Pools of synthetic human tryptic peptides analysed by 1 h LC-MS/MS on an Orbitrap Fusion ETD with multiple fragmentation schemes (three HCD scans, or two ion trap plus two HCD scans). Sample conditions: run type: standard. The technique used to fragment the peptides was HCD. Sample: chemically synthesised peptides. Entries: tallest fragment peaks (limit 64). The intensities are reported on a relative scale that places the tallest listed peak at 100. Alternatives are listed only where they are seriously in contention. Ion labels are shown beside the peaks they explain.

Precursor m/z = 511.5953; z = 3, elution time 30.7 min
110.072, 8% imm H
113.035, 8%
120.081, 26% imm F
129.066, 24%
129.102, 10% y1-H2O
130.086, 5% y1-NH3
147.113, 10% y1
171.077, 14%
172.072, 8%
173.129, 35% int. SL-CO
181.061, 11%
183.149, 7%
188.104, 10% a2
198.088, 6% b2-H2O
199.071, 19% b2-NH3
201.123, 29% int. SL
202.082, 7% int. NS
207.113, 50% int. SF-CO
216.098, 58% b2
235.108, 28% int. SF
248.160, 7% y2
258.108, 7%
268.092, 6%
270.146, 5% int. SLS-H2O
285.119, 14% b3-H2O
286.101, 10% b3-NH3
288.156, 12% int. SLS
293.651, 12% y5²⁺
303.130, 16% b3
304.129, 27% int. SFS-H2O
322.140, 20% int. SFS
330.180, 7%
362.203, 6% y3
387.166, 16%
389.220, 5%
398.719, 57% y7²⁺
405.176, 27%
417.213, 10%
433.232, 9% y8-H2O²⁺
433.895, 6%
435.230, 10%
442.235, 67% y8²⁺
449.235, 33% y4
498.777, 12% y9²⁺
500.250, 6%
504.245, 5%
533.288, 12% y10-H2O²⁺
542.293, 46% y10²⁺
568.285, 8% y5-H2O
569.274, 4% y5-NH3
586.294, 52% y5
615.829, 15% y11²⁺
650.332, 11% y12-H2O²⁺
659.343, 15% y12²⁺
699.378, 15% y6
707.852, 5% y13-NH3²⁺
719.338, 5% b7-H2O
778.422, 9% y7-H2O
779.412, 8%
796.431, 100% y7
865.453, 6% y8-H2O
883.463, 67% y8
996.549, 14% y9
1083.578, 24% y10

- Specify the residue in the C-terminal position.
  Lysine (K).

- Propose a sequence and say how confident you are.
  TNSFSLSPLHSNTK
Confidence in the match: secure

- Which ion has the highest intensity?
  Ion: y7. m/z: 796.431. Corresponds to the last 7 residues (PLHSNTK), charge 1+.

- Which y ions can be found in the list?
  y1, y2, y3, y4, y5, y6, y7, y8, y9, y10, y11 and y12.

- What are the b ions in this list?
  b2 and b3.